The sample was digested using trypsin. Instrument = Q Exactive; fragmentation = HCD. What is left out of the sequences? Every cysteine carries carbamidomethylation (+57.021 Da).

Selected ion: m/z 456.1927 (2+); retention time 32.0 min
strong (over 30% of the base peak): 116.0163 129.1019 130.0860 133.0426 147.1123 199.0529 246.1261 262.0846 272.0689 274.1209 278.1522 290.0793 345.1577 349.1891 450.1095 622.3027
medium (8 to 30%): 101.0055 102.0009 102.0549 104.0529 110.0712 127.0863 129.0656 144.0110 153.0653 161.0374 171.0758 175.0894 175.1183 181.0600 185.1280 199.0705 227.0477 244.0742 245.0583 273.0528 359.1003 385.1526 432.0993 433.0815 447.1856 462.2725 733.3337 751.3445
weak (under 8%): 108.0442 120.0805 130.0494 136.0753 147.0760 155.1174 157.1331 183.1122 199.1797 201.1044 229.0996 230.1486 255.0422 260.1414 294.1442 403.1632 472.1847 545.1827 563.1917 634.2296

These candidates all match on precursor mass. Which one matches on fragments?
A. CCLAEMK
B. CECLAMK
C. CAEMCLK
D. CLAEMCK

B, i.e. CECLAMK. Matched b and y ions by option: 4 for A, 10 for B, 2 for C and 4 for D.

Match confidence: firm
Assignments:
- 102.05: Imm-E
- 104.05: Imm-M
- 129.10: y1-H2O+
- 130.09: y1-NH3+
- 133.04: a1+
- 147.11: y1+
- 157.13: int LA-CO
- 185.13: int LA
- 246.13: int CL-CO
- 260.14: y2-H2O+
- 262.08: a2+
- 272.07: b2-H2O+
- 274.12: int CL
- 278.15: y2+
- 290.08: b2+
- 345.16: int CLA
- 349.19: y3+
- 385.15: int ECL-H2O
- 403.16: int ECL
- 432.10: b3-H2O+
- 447.19: parent-H2O++
- 450.11: b3+
- 462.27: y4+
- 545.18: b4-H2O+
- 563.19: b4+
- 622.30: y5+
- 634.23: b5+
- 733.33: y6-H2O+
- 751.34: y6+